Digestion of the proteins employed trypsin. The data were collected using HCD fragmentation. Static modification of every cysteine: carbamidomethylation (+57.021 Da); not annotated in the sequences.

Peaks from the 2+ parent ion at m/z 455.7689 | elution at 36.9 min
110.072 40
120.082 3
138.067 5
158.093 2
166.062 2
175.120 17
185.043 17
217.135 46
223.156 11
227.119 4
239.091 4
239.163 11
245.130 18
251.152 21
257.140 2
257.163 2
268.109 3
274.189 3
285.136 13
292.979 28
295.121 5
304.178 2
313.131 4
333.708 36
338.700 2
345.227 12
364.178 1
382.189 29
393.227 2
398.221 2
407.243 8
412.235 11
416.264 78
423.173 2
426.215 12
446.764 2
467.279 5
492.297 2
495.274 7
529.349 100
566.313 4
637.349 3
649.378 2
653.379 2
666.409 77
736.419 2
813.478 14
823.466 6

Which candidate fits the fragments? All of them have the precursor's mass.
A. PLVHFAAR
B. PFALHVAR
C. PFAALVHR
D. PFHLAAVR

D fits best.

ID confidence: secure, 99%
Fragment assignments: 110.072 imm(H) | 120.082 imm(F) | 158.093 y1-17 | 175.120 y1 | 217.135 a2 | 223.156 int(HL-28) | 227.119 b2-18 | 245.130 b2 | 251.152 int(HL) | 257.140 int(FH-28) | 257.163 y2-17 | 274.189 y2 | 285.136 int(FH) | 333.708 y6^2+ | 345.227 y3 | 364.178 b3-18 | 382.189 b3 | 393.227 int(HLAA) | 398.221 int(FHL) | 407.243 y7^2+ | 416.264 y4 | 446.764 precursor-18^2+ | 467.279 a4 | 495.274 b4 | 529.349 y5 | 566.313 b5 | 637.349 b6 | 649.378 y6-17 | 666.409 y6 | 736.419 b7 | 813.478 y7